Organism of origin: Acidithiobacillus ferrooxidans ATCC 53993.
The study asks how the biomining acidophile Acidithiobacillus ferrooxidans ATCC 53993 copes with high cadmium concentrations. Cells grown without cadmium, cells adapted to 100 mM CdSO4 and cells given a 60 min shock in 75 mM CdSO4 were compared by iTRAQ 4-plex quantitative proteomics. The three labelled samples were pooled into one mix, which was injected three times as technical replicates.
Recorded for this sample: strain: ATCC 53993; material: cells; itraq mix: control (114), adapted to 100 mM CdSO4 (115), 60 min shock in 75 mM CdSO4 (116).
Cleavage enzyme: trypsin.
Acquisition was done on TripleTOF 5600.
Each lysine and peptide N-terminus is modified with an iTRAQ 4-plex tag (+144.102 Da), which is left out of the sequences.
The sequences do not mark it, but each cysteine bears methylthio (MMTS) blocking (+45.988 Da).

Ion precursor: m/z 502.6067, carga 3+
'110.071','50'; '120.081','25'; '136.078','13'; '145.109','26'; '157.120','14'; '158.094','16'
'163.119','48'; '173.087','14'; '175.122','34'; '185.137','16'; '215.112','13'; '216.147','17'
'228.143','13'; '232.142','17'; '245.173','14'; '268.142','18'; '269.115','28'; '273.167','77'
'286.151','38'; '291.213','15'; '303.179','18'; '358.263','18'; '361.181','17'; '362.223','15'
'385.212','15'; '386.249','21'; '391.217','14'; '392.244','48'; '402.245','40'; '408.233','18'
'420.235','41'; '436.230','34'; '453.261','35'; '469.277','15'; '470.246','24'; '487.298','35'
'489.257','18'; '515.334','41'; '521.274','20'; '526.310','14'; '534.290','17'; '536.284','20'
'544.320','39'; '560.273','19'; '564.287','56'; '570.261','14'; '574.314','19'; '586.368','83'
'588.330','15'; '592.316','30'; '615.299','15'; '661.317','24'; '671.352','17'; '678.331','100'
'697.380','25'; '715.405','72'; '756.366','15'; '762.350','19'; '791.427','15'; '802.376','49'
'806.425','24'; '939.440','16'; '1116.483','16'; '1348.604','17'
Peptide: QYQNIEALVQR, high, 99%
Elemental formula: C63[13C]3H108N19[15N]O20
Calculated mass: 1504.8120 Da
Precursor error: -9.1 ppm
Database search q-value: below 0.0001
Source protein: DNA gyrase subunit B (gyrB, A0A2W1KF35)
Location: 585-595
Taxon: Acidithiobacillus ferrooxidans
Precursor neutral mass: 1504.798 Da
Order not shown by the fragments: none
What each peak is:
'110.071','50' (none); '120.081','25' (none); '136.078','13' (imm(Y)); '145.109','26' (cleaved tag); '157.120','14' (none); '158.094','16' (y1-NH3)
'163.119','48' (none); '173.087','14' (none); '175.122','34' (y1); '185.137','16' (none); '215.112','13' (none); '216.147','17' (none)
'228.143','13' (none); '232.142','17' (none); '245.173','14' (a1); '268.142','18' (none); '269.115','28' (none); '273.167','77' (b1)
'286.151','38' (y2-NH3); '291.213','15' (none); '303.179','18' (y2); '358.263','18' (none); '361.181','17' (none); '362.223','15' (none)
'385.212','15' (none); '386.249','21' (none); '391.217','14' (none); '392.244','48' (none); '402.245','40' (y3); '408.233','18' (a2)
'420.235','41' (none); '436.230','34' (b2); '453.261','35' (none); '469.277','15' (none); '470.246','24' (none); '487.298','35' (none)
'489.257','18' (none); '515.334','41' (y4); '521.274','20' (none); '526.310','14' (none); '534.290','17' (none); '536.284','20' (none)
'544.320','39' (none); '560.273','19' (none); '564.287','56' (b3); '570.261','14' (none); '574.314','19' (none); '586.368','83' (y5)
'588.330','15' (none); '592.316','30' (none); '615.299','15' (none); '661.317','24' (b4-NH3); '671.352','17' (none); '678.331','100' (b4)
'697.380','25' (none); '715.405','72' (y6); '756.366','15' (none); '762.350','19' (none); '791.427','15' (b5); '802.376','49' (none)
'806.425','24' (none); '939.440','16' (none); '1116.483','16' (none); '1348.604','17' (none)